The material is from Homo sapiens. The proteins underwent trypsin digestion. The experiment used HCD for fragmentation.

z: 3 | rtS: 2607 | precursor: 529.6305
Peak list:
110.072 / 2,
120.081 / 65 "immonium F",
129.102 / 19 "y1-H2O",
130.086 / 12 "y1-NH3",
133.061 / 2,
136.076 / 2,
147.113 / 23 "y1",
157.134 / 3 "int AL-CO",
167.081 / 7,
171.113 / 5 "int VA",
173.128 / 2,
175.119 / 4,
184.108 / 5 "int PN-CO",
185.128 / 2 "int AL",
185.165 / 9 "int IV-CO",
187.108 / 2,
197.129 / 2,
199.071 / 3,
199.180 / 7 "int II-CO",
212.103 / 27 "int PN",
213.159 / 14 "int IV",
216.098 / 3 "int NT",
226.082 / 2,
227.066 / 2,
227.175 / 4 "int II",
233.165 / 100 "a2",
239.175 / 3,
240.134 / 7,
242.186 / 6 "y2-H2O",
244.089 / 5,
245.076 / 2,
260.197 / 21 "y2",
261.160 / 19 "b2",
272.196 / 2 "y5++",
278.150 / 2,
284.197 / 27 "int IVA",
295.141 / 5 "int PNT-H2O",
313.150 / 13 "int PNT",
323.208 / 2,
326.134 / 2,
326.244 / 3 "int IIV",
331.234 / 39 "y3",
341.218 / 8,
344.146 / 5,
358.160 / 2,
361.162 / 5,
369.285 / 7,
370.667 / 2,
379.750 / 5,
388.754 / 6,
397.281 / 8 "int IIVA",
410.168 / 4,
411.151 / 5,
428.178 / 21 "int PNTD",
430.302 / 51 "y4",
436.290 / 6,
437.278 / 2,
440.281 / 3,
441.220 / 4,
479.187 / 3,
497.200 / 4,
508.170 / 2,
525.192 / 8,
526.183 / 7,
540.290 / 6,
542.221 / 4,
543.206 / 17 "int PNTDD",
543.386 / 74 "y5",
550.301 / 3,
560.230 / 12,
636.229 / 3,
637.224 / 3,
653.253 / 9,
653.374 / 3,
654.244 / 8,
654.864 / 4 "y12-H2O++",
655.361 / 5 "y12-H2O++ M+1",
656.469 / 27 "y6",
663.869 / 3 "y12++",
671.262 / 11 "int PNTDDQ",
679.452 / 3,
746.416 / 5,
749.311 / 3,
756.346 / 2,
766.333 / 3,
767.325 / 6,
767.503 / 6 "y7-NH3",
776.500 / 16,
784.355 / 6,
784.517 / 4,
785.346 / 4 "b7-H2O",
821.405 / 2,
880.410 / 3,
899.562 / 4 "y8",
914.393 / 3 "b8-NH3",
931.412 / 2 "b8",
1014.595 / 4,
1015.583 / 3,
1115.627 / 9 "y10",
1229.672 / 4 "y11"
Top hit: FIPNTDDQIIVALK
Estimated probability: 0.99
PTMs: none
Elemental formula: C73H119N17O22
Monoisotopic mass: 1585.8716 Da